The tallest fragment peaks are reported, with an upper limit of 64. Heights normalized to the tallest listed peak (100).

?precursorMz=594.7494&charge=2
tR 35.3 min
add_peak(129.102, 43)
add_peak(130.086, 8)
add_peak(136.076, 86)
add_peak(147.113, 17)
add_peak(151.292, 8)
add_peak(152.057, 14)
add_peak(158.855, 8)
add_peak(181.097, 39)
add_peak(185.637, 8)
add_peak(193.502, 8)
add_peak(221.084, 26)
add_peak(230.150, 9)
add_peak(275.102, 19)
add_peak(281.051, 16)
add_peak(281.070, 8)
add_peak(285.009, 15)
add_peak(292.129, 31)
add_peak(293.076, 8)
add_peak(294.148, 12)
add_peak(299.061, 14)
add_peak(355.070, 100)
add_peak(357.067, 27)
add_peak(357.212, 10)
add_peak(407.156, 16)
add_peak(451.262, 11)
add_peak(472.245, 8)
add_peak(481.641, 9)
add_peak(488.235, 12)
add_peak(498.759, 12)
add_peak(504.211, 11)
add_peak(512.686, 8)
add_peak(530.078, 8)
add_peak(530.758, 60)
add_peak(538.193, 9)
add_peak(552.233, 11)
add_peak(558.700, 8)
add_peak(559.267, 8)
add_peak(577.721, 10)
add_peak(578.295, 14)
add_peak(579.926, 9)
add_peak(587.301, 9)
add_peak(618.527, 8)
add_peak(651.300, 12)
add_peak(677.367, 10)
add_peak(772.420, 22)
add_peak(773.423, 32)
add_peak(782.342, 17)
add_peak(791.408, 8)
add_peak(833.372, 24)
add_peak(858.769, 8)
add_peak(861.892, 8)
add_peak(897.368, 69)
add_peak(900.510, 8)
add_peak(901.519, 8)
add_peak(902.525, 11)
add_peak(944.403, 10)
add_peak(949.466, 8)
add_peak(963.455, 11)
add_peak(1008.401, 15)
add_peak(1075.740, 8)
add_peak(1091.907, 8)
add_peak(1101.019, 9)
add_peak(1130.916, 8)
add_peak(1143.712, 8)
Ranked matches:
#1 YQDMVEEM[Oxidation]K	99%
Chemical formula: C49H77N11O19S2; Theoretical neutral mass: 1187.4839 Da; Mass error: +0.3 ppm; Intensity explained: 39%; Bond coverage: 6 of 8; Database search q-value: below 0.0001; From protein: 14-3-3-like protein (erb14, Q7X7A7); Location: 23-31; Order taken from the database: Y1-Q2
Fragment annotation: y1 147.11, y2 294.15, y4 552.23, y5 651.30, y6 782.34, y7 897.37, b2 292.13, b3 407.16, b4 538.19, y1-H2O 129.10, y1-NH3 130.09, y2-CH4SO 230.15, y4-CH4SO 488.24, y5-CH4SO 587.30, y7-CH4SO 833.37, y8-NH3 1008.40, y8-H2O^2+ 504.21, b2-NH3 275.10, imm(Y) 136.08

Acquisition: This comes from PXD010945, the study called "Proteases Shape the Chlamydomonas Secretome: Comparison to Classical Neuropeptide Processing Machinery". Taxon: Chlamydomonas reinhardtii. Soluble secretome of mating Chlamydomonas reinhardtii gametes (plus and minus mixed) was analysed to find proteases and cleaved extracellular matrix proteins such as pherophorins. Proteins were fractionated by SDS-PAGE gel slices and identified by LC-MS/MS. Runs are replicate secretome preparations without a comparison between conditions. Sample details: material: soluble secretome of mating gametes; extract: SDS-PAGE gel slice, tryptic digest. Enzyme: trypsin. MS instrument: Orbitrap Fusion.